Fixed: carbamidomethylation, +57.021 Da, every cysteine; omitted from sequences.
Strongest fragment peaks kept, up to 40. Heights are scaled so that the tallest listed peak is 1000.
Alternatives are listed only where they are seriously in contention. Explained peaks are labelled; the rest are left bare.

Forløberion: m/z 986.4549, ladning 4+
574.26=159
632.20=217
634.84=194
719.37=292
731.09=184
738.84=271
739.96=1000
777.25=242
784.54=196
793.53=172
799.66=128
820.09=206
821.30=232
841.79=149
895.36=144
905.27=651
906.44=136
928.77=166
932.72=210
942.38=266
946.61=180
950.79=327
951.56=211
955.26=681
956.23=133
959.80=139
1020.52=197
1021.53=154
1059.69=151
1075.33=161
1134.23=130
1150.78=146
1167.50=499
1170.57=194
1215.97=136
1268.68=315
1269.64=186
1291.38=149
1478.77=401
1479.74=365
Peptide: no reliable match

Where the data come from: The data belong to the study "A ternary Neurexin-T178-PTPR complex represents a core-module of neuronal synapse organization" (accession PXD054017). Organisms in this study: Mus musculus and Rattus norvegicus. Experimental condition: material: brain membrane fraction; treatment: affinity purification with anti-GBRG2; method: Orbitrap Elite, CID top10. Proteolysis was carried out with trypsin. Fragments were measured at unit resolution, so match them within 0.5 m/z.